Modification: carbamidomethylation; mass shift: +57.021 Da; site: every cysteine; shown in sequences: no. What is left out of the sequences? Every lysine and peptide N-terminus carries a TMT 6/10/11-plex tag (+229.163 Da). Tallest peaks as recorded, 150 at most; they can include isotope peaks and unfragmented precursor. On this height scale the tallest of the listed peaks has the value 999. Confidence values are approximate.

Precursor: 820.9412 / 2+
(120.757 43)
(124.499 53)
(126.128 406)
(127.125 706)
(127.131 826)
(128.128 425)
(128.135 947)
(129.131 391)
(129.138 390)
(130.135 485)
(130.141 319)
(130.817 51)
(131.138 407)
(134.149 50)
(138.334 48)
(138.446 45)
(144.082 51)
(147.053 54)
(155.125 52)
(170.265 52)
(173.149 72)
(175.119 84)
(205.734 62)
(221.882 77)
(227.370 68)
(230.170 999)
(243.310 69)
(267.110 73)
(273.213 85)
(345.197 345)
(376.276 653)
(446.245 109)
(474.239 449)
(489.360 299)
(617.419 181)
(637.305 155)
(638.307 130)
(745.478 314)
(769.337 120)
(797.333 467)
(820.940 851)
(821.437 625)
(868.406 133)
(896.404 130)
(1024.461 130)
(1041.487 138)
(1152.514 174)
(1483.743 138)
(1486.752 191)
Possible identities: {"DEYCVQQLK": "high"}
Intensity explained: 88%
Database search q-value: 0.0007
Measured neutral mass: 1639.868 Da
Peptide ends: one end was not made by the enzyme
Stretches of unproven order: none
Labelled peaks: 126.128 (tag reporter), 127.125 (tag reporter), 127.131 (tag reporter), 128.128 (tag reporter), 128.135 (tag reporter), 129.131 (tag reporter), 129.138 (tag reporter), 130.135 (tag reporter), 130.141 (tag reporter), 131.138 (tag reporter), 230.170 (intact tag), 345.197 (b1), 376.276 (y1), 446.245 (a2), 474.239 (b2), 489.360 (y2), 617.419 (y3), 637.305 (b3), 638.307 (b3 13C), 745.478 (y4), 769.337 (a4), 797.333 (b4), 820.940 (precursor^2), 821.437 (precursor^2 13C), 868.406 (a5), 896.404 (b5), 1024.461 (b6), 1152.514 (b7)

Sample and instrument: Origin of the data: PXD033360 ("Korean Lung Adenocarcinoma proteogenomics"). The material is from Homo sapiens. The sample: material: lung tissue; clinical group: never-smoker lung adenocarcinoma without EGFR or ALK alteration; extract: tryptic peptides, high-pH reversed-phase fraction, global proteome; fraction: 6. Protein cleavage by trypsin. Data were collected with HCD fragmentation on Q Exactive.